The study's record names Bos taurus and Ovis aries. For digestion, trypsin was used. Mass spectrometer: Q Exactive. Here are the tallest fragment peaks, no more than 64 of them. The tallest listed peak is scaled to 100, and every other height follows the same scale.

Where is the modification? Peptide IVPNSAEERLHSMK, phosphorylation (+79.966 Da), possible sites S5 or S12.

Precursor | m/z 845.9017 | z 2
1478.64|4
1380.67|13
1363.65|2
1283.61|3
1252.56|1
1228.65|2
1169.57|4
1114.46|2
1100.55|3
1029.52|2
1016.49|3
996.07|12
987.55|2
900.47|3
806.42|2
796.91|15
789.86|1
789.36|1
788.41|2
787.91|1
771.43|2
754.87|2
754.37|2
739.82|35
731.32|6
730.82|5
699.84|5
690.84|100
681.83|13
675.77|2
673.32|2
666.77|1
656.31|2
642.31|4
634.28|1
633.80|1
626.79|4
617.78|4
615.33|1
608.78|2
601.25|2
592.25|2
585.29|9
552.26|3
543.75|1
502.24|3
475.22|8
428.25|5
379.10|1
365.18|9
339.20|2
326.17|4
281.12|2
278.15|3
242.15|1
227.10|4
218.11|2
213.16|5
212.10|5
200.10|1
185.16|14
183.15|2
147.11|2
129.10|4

The modification must be on S5, not on S12, to fit y3 at 365.18, y4 at 502.24 and y9 at 1100.55. The modification resides on S5; written in full, IVPNS[+79.9663]AEERLHSMK.

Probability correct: 0.99
Peak labels:
- 147.11: y1
- 278.15: y2
- 365.18: y3
- 502.24: y4
- 615.33: y5
- 771.43: y6
- 900.47: y7
- 1029.52: y8
- 1100.55: y9
- 634.28: y10++
- 1478.64: y12
- 739.82: y12++
- 789.36: y13++
- 213.16: b2
- 129.10: y1-H2O
- 1169.57: y10-H3PO4
- 585.29: y10-H3PO4++
- 1283.61: y11-H3PO4
- 642.31: y11-H3PO4++
- 1380.67: y12-H3PO4
- 690.84: y12-H3PO4++
- 730.82: y12-H2O++
- 731.32: y12-NH3++
- 185.16: a2
- 796.91: prec-H3PO4++
- 212.10: PN internal
- 379.10: PNS[+79.9663] internal
- 789.86: y13++ isotope